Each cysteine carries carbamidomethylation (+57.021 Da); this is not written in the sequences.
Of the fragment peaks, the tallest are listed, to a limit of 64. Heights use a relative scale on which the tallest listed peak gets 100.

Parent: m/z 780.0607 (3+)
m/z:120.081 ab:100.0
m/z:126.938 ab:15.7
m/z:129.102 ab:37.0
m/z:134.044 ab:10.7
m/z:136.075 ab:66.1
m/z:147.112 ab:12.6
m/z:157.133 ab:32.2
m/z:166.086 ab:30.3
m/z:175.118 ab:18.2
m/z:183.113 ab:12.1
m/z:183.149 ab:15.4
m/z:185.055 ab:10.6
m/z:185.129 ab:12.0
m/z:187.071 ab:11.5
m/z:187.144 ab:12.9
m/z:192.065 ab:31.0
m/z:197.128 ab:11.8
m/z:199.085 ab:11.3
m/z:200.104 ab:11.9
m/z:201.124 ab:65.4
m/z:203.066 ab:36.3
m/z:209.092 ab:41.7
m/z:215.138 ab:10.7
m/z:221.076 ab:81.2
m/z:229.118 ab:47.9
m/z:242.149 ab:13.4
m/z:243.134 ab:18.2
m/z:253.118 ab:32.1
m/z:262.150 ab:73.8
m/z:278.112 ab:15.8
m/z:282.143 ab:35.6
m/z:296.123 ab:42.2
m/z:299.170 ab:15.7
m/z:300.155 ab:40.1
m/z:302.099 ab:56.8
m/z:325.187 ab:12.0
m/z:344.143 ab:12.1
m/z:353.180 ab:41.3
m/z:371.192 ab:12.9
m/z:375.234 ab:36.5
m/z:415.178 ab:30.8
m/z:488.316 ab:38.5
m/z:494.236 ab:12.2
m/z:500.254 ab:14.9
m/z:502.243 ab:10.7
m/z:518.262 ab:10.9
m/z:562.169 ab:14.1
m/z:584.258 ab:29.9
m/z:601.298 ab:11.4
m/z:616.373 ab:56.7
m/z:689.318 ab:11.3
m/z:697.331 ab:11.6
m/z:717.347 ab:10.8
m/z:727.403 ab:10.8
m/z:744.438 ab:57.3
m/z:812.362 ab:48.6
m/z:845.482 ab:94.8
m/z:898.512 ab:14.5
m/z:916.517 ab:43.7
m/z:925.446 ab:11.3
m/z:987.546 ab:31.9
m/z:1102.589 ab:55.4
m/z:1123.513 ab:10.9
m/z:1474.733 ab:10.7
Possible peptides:
  EVAAFAQFGSDLDAATQSLLNR[Methyl] - 35%
  anything else - 65%
Precursor neutral mass: 2337.160 Da
Identified fragments:
immonium F 120.081
y7 845.482
a2 201.124
y6 744.438
y5 616.373
y10 1102.589
b2 229.118
y8 916.517
b4-H2O 353.180
b3 300.155
SD internal 203.066
b3-H2O 282.143
y9 987.546
DLDA internal 415.178
b5-H2O 500.254
y8-H2O 898.512
VAA internal 242.149
b4 371.192
FAQF internal 494.236
DLD internal 344.143
AQ internal 200.104
DA internal 187.071
b11 1123.513
b5 518.262
b7 717.347
y6-NH3 727.403
y14 1474.733
SD-H2O internal 185.055

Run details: Protein cleavage by trypsin. Fragmentation was carried out by HCD.